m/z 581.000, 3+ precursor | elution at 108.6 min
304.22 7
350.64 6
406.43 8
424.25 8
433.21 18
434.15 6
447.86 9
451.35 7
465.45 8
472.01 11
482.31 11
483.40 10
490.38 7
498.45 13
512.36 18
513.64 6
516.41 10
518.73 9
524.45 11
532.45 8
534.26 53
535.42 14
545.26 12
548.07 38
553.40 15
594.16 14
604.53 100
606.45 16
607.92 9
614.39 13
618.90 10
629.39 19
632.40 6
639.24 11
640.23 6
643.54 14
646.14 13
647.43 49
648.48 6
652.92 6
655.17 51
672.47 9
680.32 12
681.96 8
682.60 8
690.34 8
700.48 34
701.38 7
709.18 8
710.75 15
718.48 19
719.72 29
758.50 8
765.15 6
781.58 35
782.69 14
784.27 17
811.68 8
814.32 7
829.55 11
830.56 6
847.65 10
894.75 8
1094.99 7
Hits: {"LVLREAVLEALTEER": "firm, 99%"}
Elemental formula: C76H133N21O25
Intensity explained: 62%
Backbone bonds with an ion: 11 of 14
Observed mass: 1739.978 Da
Order not shown by the fragments: L1-V2, L3-R4, E5-A6
Fragment assignments: 304.22 (y2), 433.21 (y3), 534.26 (y4), 647.43 (y5), 718.48 (y6), 424.25 (y7^2), 765.15 (y13^2), 482.31 (b4), 682.60 (b6), 781.58 (b7), 894.75 (b8), 447.86 (b8^2), 512.36 (b9^2), 548.07 (b10^2), 604.53 (b11^2), 655.17 (b12^2), 719.72 (b13^2), 784.27 (b14^2), 629.39 (y5-H2O), 700.48 (y6-H2O), 465.45 (b4-NH3), 646.14 (b12-H2O^2), 434.15 (y3 isotope), 535.42 (y4 isotope), 648.48 (y5 isotope), 782.69 (b7 isotope)

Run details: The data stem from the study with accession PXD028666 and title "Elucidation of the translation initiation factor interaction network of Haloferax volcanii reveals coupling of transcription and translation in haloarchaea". Source species: Haloferax volcanii. Nickel-chelating Sepharose affinity eluates dialyzed, trypsin digested, C18 desalted; nanoLC on 50 cm C18 column, Orbitrap Velos Pro, data-dependent CID or HCD MS/MS; Proteome Discoverer SEQUEST search. Sample details: material: cytoplasmic extract, nickel affinity eluate; extract: His6-tag co-affinity isolation, tryptic digest. Protease for the digest: trypsin. Mass spectrometer LTQ Orbitrap Velos, fragmentation CID. Fragment masses are of low resolution, good to about 0.5 m/z.